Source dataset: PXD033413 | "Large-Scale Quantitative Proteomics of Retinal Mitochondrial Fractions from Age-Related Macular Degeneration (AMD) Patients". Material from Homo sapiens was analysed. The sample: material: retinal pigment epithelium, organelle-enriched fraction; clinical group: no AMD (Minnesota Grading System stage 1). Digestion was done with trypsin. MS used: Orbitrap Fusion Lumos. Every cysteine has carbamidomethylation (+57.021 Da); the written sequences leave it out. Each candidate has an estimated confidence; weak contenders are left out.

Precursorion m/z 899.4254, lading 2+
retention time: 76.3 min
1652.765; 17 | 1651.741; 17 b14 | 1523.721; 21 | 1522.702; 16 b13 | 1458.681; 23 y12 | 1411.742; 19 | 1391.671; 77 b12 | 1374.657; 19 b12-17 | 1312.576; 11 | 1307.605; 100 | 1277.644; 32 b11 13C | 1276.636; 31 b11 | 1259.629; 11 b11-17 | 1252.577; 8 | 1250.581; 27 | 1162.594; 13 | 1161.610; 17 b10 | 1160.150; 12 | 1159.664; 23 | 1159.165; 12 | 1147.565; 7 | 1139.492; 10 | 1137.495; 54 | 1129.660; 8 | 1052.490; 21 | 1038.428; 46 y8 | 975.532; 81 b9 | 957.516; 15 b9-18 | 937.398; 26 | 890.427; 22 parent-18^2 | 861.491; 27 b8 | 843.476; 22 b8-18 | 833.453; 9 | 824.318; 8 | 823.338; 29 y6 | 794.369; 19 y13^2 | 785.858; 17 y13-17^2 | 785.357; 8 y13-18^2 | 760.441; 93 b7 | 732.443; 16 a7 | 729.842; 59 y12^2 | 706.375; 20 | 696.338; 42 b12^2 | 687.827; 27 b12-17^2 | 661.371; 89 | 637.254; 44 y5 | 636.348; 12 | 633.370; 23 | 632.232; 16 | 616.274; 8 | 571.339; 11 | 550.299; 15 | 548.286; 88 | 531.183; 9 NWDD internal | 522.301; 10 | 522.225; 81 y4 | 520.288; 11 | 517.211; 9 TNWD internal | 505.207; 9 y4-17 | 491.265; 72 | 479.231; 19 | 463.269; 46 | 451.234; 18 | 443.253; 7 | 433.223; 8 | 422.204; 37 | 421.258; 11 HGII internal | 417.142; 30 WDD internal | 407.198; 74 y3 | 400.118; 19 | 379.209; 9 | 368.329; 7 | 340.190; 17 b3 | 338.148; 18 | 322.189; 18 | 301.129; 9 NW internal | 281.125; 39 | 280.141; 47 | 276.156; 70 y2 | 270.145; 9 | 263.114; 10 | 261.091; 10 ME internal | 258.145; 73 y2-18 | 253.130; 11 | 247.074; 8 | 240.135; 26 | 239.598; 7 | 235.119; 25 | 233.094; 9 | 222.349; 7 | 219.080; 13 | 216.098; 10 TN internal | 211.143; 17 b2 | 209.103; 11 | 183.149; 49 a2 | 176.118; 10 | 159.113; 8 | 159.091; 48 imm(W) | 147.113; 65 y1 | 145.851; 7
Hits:
1. PIEHGIITNWDDMEK: 0.99
Formula: C79H120N20O26S | Calculated monoisotopic mass: 1796.8403 Da | Backbone bonds with an ion: 10 of 14 | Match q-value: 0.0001